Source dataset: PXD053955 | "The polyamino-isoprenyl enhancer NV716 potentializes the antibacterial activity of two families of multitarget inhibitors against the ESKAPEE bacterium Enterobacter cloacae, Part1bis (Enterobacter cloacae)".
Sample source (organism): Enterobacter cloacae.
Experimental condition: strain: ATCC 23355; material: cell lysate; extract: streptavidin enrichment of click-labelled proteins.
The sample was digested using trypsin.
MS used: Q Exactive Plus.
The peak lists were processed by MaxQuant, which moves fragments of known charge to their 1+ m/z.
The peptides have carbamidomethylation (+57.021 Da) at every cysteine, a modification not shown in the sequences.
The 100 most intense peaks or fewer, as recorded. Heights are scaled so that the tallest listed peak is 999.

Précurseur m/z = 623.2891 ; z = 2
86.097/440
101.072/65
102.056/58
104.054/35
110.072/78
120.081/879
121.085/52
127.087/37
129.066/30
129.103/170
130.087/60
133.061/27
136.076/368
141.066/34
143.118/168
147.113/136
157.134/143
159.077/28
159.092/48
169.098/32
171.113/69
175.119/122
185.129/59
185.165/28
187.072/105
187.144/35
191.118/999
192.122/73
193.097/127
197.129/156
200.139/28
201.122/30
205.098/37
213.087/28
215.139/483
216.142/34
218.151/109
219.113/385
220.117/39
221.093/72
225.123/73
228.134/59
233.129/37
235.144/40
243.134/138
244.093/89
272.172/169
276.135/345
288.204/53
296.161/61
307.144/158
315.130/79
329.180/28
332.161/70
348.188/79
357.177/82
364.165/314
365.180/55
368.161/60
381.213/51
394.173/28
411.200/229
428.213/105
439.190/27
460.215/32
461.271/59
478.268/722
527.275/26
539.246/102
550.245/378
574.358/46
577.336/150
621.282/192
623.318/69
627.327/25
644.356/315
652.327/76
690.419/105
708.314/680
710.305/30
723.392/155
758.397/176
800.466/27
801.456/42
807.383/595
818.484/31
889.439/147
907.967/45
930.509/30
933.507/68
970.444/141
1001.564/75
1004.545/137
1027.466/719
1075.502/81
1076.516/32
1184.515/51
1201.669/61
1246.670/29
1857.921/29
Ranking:
#1 AFGYVSAWGCK	0.99
Error: -0.9 ppm
Share of listed intensity explained: 51%
Bonds covered: 9 of 10
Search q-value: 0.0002
Neutral mass: 1244.564 Da
Marked peaks: 147.113 = y1 +K, 307.144 = y2 +C, 364.165 = y3 +G, 550.245 = y4 +W, 621.282 = y5 +A, 708.314 = y6 +S, 807.383 = y7 +V, 970.444 = y8 +Y, 1027.466 = y9 +G, 219.113 = b2 +AF, 276.135 = b3 +G, 129.103 = y1-H2O, 130.087 = y1-NH3, 191.118 = a2, 141.066 = SA-H2O internal, 159.077 = SA internal, 193.097 = GY-CO internal, 205.098 = FG internal, 221.093 = GY internal, 368.161 = FGY internal, 120.081 = immonium F, 136.076 = immonium Y, 159.092 = immonium W, 121.085 = immonium F iso1, 192.122 = a2 iso1, 220.117 = b2 iso1